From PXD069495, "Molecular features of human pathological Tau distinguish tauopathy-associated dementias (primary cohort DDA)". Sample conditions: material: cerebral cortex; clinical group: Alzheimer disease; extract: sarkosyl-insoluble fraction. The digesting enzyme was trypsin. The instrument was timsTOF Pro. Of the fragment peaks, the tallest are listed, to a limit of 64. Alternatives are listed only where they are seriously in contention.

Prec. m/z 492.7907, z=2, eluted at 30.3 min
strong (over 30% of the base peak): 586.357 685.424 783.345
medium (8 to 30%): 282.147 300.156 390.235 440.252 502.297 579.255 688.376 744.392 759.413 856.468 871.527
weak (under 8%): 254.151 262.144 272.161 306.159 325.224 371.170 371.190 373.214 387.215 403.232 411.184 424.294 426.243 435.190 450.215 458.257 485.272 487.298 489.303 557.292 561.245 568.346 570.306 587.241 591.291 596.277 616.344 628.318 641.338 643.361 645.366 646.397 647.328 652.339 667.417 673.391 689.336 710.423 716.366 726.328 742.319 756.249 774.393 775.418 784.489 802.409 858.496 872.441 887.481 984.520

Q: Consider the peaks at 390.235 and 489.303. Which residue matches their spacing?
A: The two peaks differ by 99.068; this matches valine (V), residue mass 99.068.

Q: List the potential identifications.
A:
#1 [Acetyl]-ASVVPVKDK, 99%

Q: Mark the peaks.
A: y2 at 262.14, a3 at 272.16, b3-H2O at 282.15, b3 at 300.16, internal PVK at 325.22, y3-NH3 at 373.21, y3 at 390.24, internal VPVK at 424.29, internal PVKD at 440.25, y4 at 489.30, y5-H2O at 568.35, y5 at 586.36, y6-H2O at 667.42, y6 at 685.42, y7 at 784.49, y8 at 871.53